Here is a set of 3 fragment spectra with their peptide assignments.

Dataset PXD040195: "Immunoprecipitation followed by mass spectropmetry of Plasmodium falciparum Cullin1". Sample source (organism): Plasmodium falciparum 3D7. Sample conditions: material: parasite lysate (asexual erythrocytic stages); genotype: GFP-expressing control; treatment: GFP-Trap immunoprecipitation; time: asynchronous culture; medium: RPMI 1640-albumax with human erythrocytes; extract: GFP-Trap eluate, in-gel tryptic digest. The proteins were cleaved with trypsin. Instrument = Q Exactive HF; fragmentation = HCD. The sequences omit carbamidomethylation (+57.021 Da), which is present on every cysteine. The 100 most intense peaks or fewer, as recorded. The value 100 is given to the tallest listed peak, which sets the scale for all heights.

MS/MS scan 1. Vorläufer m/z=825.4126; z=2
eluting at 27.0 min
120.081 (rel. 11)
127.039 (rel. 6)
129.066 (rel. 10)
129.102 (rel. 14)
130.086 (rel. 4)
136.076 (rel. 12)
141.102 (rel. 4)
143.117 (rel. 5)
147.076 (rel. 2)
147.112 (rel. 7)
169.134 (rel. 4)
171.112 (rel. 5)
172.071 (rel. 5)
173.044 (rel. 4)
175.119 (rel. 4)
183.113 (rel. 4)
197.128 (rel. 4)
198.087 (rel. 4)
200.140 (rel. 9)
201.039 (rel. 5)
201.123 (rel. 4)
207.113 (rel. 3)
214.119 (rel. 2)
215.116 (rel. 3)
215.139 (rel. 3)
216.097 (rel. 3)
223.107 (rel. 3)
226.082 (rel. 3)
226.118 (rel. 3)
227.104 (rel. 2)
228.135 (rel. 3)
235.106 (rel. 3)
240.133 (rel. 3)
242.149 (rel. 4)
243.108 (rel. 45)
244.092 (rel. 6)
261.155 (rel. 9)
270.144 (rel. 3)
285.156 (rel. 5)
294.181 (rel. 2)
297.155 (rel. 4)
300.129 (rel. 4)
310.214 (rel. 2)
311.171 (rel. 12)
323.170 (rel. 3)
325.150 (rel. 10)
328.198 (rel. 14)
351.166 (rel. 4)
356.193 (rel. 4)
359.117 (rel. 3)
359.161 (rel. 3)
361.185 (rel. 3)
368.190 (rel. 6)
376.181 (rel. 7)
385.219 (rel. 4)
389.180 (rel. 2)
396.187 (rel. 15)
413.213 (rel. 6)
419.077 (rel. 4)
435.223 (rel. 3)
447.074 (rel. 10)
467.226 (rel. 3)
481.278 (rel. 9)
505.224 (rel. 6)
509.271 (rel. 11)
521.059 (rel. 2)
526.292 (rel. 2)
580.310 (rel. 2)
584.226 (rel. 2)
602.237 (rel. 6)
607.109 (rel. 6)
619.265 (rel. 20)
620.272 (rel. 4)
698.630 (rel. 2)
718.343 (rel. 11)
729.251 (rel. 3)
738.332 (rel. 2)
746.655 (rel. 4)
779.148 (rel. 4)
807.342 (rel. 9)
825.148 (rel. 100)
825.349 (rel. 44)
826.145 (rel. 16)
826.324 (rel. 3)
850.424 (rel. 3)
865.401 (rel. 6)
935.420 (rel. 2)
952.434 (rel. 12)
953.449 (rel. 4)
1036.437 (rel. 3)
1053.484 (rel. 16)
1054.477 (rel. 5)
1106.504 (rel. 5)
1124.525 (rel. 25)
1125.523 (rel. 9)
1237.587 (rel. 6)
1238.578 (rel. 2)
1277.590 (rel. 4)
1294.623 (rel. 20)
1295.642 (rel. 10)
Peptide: AGNIGIATSFVNEDNK - 99%
Mods: none | Chemical formula: C70H112N20O26 | Precursor error: +3.0 ppm | Explained intensity: 51% | Species: Plasmodium falciparum
Labelled peaks: 147.112 (y(1)); 261.155 (y(2)); 376.181 (y(3)); 505.224 (y(4)); 619.265 (y(5)); 718.343 (y(6)); 865.401 (y(7)); 952.434 (y(8)); 1053.484 (y(9)); 1124.525 (y(10)); 1237.587 (y(11)); 1294.623 (y(12)); 129.066 (b(2)); 243.108 (b(3)); 356.193 (b(4)); 413.213 (b(5)); 526.292 (b(6)); 129.102 (y(1)-18); 130.086 (y(1)-17); 359.161 (y(3)-17); 602.237 (y(5)-17); 935.420 (y(8)-17); 1106.504 (y(10)-18); 1277.590 (y(12)-17); 226.082 (b(3)-17); 396.187 (b(5)-17); 509.271 (b(6)-17); 580.310 (b(7)-17); 215.116 (a(3)); 328.198 (a(4)); 385.219 (a(5)); 143.117 (int IG-28); 171.112 (int IG); 172.071 (int GN); 200.140 (int NI-28); 207.113 (int SF-28); 214.119 (int VN); 216.097 (int NE-28); 228.135 (int NI); 235.106 (int SF); 242.149 (int GIA); 244.092 (int NE); 285.156 (int GNI); 359.117 (int NED); 361.185 (int FVN); 435.223 (int TSFV); 120.081 (Imm-F); 620.272 (y(5) isotope); 1125.523 (y(10) isotope)

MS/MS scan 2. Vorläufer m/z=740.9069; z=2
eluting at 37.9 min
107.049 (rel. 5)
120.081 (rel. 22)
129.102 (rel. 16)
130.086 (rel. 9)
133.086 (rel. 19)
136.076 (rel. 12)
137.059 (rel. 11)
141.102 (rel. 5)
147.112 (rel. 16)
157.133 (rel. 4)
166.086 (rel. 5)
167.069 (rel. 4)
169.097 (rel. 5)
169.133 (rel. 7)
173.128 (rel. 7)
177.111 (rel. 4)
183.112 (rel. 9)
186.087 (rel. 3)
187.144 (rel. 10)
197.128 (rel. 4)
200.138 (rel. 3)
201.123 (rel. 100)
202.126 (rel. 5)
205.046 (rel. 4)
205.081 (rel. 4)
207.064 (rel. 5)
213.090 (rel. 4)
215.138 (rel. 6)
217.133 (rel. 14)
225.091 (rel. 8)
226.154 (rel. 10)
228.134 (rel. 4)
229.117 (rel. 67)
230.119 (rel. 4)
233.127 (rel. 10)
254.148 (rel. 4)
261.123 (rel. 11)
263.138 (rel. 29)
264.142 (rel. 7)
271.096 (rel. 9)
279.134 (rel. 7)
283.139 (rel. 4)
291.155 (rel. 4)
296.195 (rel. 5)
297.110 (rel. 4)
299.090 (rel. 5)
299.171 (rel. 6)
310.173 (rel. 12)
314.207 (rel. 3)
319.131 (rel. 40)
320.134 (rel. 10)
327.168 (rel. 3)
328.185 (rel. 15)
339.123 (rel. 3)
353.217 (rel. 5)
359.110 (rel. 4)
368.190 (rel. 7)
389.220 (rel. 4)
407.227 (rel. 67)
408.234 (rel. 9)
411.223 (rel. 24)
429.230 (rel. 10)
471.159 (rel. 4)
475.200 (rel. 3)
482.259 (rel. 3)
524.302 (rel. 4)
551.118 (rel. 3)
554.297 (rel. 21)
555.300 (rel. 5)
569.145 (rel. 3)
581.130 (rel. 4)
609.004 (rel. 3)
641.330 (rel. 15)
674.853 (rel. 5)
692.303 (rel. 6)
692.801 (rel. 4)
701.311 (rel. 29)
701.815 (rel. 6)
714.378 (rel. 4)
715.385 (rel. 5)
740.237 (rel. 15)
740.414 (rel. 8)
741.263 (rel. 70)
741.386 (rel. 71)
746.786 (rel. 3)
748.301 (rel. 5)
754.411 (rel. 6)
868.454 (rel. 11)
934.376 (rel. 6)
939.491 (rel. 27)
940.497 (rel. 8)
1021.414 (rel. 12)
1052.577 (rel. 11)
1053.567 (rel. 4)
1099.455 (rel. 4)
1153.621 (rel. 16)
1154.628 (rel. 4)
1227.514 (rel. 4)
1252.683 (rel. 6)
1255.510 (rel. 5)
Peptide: DIVTIANLSFPYK - 99%
Mods: none | Chemical formula: C70H109N15O20 | Precursor error: +1.3 ppm | Explained intensity: 51% | Species: Plasmodium falciparum
Labelled peaks: 147.112 (y(1)); 310.173 (y(2)); 407.227 (y(3)); 554.297 (y(4)); 641.330 (y(5)); 754.411 (y(6)); 868.454 (y(7)); 939.491 (y(8)); 1052.577 (y(9)); 1153.621 (y(10)); 1252.683 (y(11)); 229.117 (b(2)); 328.185 (b(3)); 429.230 (b(4)); 129.102 (y(1)-18); 130.086 (y(1)-17); 389.220 (y(3)-18); 411.223 (b(4)-18); 524.302 (b(5)-18); 201.123 (a(2)); 186.087 (int AN); 187.144 (int TI-28); 197.128 (int TI-18); 200.138 (int NL-28); 215.138 (int TI); 228.134 (int NL); 233.127 (int PY-28); 261.123 (int PY); 296.195 (int IVT-18); 299.171 (int IAN); 314.207 (int IVT); 120.081 (Imm-F); 136.076 (Imm-Y); 202.126 (a(2) isotope); 230.119 (b(2) isotope); 408.234 (y(3) isotope); 555.300 (y(4) isotope); 940.497 (y(8) isotope); 1154.628 (y(10) isotope)

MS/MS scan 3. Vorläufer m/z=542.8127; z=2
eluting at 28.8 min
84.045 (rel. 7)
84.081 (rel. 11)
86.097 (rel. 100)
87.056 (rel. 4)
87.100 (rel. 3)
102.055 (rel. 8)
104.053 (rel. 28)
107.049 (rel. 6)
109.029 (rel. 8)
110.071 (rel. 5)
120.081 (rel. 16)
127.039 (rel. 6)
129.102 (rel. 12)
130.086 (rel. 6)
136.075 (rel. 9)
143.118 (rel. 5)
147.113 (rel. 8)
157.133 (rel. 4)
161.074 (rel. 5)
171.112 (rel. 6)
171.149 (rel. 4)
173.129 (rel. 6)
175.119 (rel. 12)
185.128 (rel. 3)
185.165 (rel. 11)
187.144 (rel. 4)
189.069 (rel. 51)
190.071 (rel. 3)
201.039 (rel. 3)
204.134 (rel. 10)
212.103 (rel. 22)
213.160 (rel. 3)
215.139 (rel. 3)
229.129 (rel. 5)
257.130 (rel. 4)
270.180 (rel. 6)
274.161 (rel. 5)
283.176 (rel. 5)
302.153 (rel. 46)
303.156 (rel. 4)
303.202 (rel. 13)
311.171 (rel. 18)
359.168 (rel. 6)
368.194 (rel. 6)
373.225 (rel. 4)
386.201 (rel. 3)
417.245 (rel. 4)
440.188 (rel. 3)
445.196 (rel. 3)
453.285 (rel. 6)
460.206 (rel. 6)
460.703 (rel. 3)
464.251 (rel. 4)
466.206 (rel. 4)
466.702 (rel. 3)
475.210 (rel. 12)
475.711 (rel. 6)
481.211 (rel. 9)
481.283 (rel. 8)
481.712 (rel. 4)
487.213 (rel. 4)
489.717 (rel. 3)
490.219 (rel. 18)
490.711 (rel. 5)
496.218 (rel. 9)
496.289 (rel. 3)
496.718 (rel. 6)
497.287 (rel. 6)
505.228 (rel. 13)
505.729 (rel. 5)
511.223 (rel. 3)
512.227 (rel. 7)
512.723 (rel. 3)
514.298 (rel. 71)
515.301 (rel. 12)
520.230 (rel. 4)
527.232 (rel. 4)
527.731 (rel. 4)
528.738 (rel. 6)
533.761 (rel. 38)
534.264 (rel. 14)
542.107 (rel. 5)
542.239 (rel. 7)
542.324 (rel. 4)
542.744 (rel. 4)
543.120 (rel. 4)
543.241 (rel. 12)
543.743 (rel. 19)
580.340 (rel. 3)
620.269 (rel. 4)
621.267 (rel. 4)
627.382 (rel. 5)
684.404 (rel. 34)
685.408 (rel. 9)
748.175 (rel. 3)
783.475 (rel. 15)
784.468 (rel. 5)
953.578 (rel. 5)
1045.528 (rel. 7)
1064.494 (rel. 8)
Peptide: MGLVGLPNVGK - 99%
Mods: none | Chemical formula: C48H85N13O13S | Precursor error: -0.2 ppm | Explained intensity: 55% | Species: Plasmodium falciparum
Labelled peaks: 147.113 (y(1)); 204.134 (y(2)); 303.202 (y(3)); 417.245 (y(4)); 514.298 (y(5)); 627.382 (y(6)); 684.404 (y(7)); 783.475 (y(8)); 953.578 (y(10)); 189.069 (b(2)); 302.153 (b(3)); 129.102 (y(1)-18); 130.086 (y(1)-17); 161.074 (a(2)); 274.161 (a(3)); 143.118 (int GL-28); 171.112 (int GL); 185.165 (int LV-28); 212.103 (int PN); 213.160 (int LV); 270.180 (int GLV); 311.171 (int PNV); 368.194 (int PNVG); 84.081 (Imm-K-17); 86.097 (Imm-L/I); 87.056 (Imm-N); 104.053 (Imm-M); 87.100 (Imm-L/I isotope); 190.071 (b(2) isotope); 303.156 (b(3) isotope); 515.301 (y(5) isotope); 685.408 (y(7) isotope)